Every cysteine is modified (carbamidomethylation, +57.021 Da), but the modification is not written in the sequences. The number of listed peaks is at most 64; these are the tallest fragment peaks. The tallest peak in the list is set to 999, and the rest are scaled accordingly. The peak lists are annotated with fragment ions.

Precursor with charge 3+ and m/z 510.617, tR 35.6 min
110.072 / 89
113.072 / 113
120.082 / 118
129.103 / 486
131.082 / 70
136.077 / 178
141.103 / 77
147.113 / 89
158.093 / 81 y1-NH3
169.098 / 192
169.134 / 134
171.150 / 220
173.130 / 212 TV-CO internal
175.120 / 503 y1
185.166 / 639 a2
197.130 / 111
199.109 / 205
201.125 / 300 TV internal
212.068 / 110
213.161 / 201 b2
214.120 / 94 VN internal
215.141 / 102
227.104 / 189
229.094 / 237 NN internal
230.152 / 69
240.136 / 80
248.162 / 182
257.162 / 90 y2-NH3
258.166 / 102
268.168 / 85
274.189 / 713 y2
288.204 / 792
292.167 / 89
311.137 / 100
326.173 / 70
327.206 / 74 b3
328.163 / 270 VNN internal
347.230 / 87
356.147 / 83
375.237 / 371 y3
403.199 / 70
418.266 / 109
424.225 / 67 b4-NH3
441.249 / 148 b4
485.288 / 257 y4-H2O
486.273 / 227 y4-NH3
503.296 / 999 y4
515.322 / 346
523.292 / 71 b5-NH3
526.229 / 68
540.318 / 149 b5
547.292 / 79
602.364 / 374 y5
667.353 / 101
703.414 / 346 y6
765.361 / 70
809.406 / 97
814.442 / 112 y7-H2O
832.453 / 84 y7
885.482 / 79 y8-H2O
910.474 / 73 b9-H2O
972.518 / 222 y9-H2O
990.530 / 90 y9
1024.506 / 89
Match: IVNNVSAETVQTVR, 99%
Calculated monoisotopic mass: 1528.8209 Da | Bonds covered: 11 of 13 | Source protein: Spartin (SPART, Q8N0X7) | Protein positions: 563-576 | Taxon: Homo sapiens | Precursor neutral mass: 1528.829 Da | Order not fixed by the main ion series: I1-V2, S6-A7

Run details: The sample was obtained from Homo sapiens. Ion dissociation was performed by HCD.